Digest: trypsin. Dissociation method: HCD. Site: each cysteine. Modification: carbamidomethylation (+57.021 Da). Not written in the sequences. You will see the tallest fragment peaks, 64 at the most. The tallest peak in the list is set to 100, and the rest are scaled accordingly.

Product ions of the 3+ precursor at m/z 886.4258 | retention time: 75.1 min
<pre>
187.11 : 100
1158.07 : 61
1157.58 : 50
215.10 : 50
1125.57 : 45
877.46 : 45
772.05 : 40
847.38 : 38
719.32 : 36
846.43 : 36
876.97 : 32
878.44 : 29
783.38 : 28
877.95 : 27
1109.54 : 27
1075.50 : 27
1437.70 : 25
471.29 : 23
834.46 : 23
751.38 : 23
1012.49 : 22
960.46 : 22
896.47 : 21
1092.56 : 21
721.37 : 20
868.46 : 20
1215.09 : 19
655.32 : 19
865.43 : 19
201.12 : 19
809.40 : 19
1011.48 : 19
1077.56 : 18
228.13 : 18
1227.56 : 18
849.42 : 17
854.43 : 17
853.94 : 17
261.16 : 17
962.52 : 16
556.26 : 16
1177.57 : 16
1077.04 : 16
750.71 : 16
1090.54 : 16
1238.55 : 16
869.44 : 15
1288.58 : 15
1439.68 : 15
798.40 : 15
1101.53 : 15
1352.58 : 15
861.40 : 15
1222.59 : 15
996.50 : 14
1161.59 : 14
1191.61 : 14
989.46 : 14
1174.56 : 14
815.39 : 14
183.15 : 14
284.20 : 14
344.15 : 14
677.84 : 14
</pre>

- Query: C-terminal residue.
  Residue: arginine (R).

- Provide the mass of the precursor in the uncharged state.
  2656.256 Da [(m/z − 1.00728) × 3].

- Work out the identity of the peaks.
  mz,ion
187.11,a2
215.10,b2
344.15,b3
556.26,y4
655.32,y5-64
719.32,y5
721.37,int PPEHFI
772.05,y18(3+)
783.38,b13-17(2+)
847.38,y6
849.42,b14(2+)
853.94,y13(2+)
896.47,y7-64
960.46,y7
1075.50,y8
1125.57,y18-64(2+)
1157.58,y18(2+)
1177.57,b10
1238.55,y9
1352.58,y10

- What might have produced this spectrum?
  DVEPPEHFILKNYDIQYFSM(+15.99)R 0.99